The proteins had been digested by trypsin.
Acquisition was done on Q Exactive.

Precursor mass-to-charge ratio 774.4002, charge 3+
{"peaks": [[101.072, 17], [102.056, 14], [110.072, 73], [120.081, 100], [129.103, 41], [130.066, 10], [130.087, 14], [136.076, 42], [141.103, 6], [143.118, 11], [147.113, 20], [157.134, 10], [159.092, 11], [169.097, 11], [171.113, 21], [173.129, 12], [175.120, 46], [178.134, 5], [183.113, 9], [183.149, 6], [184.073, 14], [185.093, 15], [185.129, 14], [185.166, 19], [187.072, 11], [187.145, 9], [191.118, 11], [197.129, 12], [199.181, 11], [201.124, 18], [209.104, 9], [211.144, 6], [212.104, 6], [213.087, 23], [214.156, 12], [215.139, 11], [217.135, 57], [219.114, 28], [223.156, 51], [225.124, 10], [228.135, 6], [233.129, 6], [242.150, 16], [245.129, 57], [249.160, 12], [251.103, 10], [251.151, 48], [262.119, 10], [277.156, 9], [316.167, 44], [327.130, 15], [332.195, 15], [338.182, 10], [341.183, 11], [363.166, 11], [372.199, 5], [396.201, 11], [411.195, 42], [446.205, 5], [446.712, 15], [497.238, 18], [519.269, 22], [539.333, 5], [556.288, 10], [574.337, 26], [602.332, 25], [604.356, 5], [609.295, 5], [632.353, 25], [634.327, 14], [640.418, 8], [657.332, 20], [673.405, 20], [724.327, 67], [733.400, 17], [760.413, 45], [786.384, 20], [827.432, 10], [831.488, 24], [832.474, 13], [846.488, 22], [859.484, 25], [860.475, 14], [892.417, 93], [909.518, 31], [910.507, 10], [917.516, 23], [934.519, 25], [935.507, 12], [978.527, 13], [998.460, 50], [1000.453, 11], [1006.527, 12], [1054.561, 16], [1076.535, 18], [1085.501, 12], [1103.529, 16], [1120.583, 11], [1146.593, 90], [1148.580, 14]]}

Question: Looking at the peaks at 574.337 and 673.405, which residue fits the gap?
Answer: It works out to 99.068, which fits valine (V) (residue mass 99.068).

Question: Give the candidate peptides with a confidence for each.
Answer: {"HIADTADPAIAVPDNFVATINR": "99%"}

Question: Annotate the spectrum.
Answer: 110.072 [imm(H)], 120.081 [imm(F)], 175.120 [y1], 219.114 [b4^2+], 223.156 [a2], 251.151 [b2], 327.130 [internal PDN], 411.195 [b8^2+], 446.712 [b9^2+], 574.337 [y5], 609.295 [b6], 673.405 [y6], 724.327 [b7], 892.417 [b9], 934.519 [y8], 1076.535 [b11], 1146.593 [y10]

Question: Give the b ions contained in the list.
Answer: b2, b4, b6, b7, b8, b9 and b11.

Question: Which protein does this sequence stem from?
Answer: DUF6604 domain-containing protein (NCU17105, V5IKP8), residues 99 to 120.

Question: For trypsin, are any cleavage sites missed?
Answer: No missed sites.